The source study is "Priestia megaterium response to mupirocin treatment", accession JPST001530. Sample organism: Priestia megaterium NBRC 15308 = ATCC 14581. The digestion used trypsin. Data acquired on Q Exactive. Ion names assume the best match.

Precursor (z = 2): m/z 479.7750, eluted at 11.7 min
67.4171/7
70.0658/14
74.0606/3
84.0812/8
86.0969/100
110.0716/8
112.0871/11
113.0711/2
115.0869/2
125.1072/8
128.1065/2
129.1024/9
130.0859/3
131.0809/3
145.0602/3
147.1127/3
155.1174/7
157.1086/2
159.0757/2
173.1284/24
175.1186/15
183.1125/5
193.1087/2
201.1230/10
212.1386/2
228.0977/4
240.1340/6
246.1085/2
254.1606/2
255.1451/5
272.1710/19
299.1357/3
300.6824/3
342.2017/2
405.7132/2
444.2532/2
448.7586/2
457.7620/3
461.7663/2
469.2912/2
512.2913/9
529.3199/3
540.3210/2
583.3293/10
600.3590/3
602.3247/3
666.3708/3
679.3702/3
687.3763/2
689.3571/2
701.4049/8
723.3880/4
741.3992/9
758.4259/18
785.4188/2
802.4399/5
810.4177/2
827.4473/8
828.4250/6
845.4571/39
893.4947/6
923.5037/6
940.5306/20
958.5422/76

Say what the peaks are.
y1 at 175.1186, y2 at 272.1710, y4 at 529.3199, y5 at 600.3590, y5^2 at 300.6824, y6 at 701.4049, y7 at 758.4259, y8 at 845.4571, b2 at 201.1230, b7 at 687.3763, y1-18 at 157.1086, y2-18 at 254.1606, y2-17 at 255.1451, y4-17 at 512.2913, y5-17 at 583.3293, y6-18^2 at 342.2017, y7-17 at 741.3992, y8-18 at 827.4473, y8-17 at 828.4250, b2-18 at 183.1125, b3-18 at 240.1340, a2 at 173.1284, p at 958.5422, int GT-28 at 131.0809, int SG at 145.0602, int GT at 159.0757, int SGT-18 at 228.0977, int SGT at 246.1085, immonium P at 70.0658, immonium T at 74.0606, immonium L/I at 86.0969, immonium R-17 at 112.0871

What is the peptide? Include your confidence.
LSGTATRPR
Conf.: very strong
Other candidates: none in contention

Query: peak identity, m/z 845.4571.
The signal at m/z 845.4571 is annotated y8: the last 8 residues (SGTATRPR), charge 1+.